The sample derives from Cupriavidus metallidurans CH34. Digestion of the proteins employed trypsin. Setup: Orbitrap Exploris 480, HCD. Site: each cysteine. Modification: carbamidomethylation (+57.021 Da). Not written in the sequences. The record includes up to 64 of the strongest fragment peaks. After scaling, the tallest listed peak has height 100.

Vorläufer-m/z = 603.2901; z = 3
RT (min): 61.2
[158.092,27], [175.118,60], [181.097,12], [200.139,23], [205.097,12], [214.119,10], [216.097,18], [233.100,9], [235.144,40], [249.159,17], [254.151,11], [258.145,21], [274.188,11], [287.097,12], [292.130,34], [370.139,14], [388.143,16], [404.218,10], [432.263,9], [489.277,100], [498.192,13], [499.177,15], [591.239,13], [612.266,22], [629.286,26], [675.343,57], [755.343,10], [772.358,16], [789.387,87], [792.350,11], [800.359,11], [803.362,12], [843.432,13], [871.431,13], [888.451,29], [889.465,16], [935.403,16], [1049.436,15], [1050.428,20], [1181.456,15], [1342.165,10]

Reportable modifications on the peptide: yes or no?
Nope.

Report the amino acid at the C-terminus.
Arginine, R.

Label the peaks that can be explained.
y5 = 489.277, y8 = 789.387, y1 = 175.118, y7 = 675.343, int(YQ) = 292.130, y9 = 888.451, y1-NH3 = 158.092, b6 = 629.286, b6-NH3 = 612.266, int(SGL) = 258.145, int(NT) = 216.097, b4 = 388.143, y8-NH3 = 772.358, b5-NH3 = 499.177, b4-H2O = 370.139, y9-NH3 = 871.431, b5-H2O = 498.192, b3 = 287.097, b7 = 792.350, int(VN) = 214.119, y4 = 432.263

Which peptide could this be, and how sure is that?
DGNTQIYQVNADGSGLR - 99%

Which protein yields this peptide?
Tol-Pal system protein TolB (tolB, Q1LJX8), residues 278 to 294.